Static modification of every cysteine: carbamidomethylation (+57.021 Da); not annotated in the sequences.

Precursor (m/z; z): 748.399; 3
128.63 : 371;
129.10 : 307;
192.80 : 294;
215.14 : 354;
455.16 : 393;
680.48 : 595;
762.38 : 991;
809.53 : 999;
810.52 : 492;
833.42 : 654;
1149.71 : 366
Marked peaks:
762.38,y6
833.42,y7
680.48,b6
809.53,b7
1149.71,b11
Best hit: RLLLAIEPTAANM(ox)APFDLDR (good, 90%)
Mods: oxidation on M13; Elemental formula: C99H163N27O30S; Calculated mass: 2242.1780 Da; Intensity explained: 62%; Bonds covered: 5 of 19; Organism: Aspergillus oryzae; Measured neutral mass: 2242.175 Da; Order not fixed by the main ion series: R1-I6, P8-A11, N12-M13, P15-R20

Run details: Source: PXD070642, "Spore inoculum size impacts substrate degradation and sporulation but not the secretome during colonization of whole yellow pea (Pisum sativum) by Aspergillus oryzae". Organisms in this study: Lathyrus oleraceus and Aspergillus oryzae RIB40. Sample details: material: aqueous extract of colonized pea; time: 7 days; medium: whole yellow pea (solid-state fermentation). The digesting enzyme was trypsin. Measurements were performed with Orbitrap Exploris 480 as the instrument.